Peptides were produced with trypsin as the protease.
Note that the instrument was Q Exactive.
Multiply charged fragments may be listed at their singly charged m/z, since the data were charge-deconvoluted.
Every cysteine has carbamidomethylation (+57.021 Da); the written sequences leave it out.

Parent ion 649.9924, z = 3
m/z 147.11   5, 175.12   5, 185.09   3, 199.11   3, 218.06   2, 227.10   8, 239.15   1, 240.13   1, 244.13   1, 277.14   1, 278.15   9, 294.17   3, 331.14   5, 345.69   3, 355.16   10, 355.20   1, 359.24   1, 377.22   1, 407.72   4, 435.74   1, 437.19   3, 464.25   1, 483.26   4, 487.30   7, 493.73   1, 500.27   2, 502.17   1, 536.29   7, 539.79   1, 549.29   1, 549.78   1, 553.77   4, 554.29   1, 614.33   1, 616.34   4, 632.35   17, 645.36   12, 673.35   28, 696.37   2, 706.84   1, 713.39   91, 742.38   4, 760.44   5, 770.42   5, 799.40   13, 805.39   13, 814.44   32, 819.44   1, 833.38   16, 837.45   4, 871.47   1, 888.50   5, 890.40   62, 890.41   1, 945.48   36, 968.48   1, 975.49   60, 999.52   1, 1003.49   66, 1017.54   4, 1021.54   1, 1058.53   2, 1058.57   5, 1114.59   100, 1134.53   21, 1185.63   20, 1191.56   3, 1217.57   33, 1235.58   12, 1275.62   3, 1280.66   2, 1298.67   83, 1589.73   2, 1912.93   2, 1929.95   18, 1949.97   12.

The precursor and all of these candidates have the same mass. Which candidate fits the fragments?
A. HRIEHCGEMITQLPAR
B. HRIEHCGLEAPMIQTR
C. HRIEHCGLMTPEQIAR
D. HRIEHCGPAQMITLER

Option C. Count the b and y ions that match: 9 for A, 11 for B, 20 for C and 9 for D.

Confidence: almost certain
Annotated peaks: 175.12 [y1]; 199.11 [TP internal]; 218.06 [CG internal]; 227.10 [PE internal]; 277.14 [b2-17]; 294.17 [b2]; 331.14 [CGL internal]; 355.16 [PEQ internal]; 359.24 [y3]; 407.72 [y7^2]; 437.19 [b7-17^2]; 487.30 [y4]; 493.73 [b8-17^2]; 536.29 [b4]; 549.29 [y10-18^2]; 549.78 [y10-17^2]; 616.34 [y5]; 645.36 [a5]; 673.35 [b5]; 696.37 [y6-17]; 706.84 [y12^2]; 713.39 [y6]; 805.39 [a6]; 814.44 [y7]; 833.38 [b6]; 890.40 [b7]; 945.48 [y8]; 975.49 [a8]; 1003.49 [b8]; 1058.57 [y9]; 1134.53 [b9]; 1217.57 [b10-18]; 1235.58 [b10]; 1275.62 [y11]; 1589.73 [b13]